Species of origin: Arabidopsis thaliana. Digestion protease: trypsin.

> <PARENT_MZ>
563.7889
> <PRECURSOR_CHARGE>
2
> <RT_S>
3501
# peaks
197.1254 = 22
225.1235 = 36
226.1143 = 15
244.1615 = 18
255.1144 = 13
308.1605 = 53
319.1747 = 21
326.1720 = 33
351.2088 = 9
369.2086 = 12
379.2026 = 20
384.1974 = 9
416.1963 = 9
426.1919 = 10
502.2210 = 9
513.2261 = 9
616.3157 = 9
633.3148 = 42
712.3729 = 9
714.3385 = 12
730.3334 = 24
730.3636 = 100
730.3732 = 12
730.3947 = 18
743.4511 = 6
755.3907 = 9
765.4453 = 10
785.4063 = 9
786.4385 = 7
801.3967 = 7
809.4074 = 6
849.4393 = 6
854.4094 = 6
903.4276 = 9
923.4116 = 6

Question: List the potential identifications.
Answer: (-17.03)-QLTAPAGWSGR (0.99)

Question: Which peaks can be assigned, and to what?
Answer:
197.1254,a2
225.1235,b2
308.1605,b3-H2O
319.1747,y3
326.1720,b3
379.2026,b4-H2O
633.3148,y6
730.3636,y7
801.3967,y8

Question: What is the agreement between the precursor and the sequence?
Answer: Calculation gives m/z 563.7856, hence an error of +5.8 ppm.

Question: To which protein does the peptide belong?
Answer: Pathogenesis-related protein 5 (At1g75040, P28493), residues 62 to 72; it is shared, with other genes numbering 3.

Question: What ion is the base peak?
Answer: m/z 730.3636 is identified as y7, representing the last 7 residues (PAGWSGR), charge 1+.

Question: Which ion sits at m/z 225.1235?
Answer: m/z 225.1235 is due to b2, that is, the first 2 residues (QL), charge 1+.